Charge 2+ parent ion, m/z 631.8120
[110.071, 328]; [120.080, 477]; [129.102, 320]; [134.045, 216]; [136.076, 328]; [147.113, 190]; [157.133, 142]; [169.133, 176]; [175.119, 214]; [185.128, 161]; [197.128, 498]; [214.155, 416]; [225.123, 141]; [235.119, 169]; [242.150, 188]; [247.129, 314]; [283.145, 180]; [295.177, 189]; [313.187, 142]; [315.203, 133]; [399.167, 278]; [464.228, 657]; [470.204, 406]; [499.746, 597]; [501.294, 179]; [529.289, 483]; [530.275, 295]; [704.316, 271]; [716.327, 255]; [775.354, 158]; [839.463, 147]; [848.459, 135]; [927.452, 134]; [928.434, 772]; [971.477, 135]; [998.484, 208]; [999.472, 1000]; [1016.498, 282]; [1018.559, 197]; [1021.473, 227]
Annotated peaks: 134.045: y(1) +D, 247.129: y(2) +L, 716.327: y(6), 1021.473: y(9) +APH, 242.150: b(2) +QL, 313.187: b(3) +A, 1016.498: b(9), 225.123: b(2)-NH3, 295.177: b(3)-H2O, 529.289: b(5)-H2O, 530.275: b(5)-NH3, 927.452: b(8)-H2O, 928.434: b(8)-NH3, 464.228: b(8)-H2O²⁺, 998.484: b(9)-H2O, 999.472: b(9)-NH3, 499.746: b(9)-H2O²⁺, 214.155: a(2), 157.133: internal LA-CO, 185.128: internal LA, 235.119: internal PH, 399.167: internal PWD, 470.204: internal PWDA, 704.316: internal PHPWDA, 110.071: H immonium
Candidate sequences:
1. QLAPHPWDALD (confidence 99%)
PTMs: none
Molecular formula: C58H83N15O17
Monoisotopic mass: 1261.6091 Da
Precursor mass error: +0.2 ppm
Matched intensity: 70%
Bonds covered: 5 of 10
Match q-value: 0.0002
Observed mass: 1261.609 Da

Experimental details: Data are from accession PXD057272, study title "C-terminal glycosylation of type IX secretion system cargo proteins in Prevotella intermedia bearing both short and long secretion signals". The sample material stems from Prevotella intermedia ATCC 25611 = DSM 20706. Sample conditions: strain: ATCC 25611; medium: brain-heart infusion and tryptic soy broth with hemin, vitamin K and cysteine; time: 24 h growth. Proteolysis: trypsin. These spectra were measured on Orbitrap Fusion Lumos.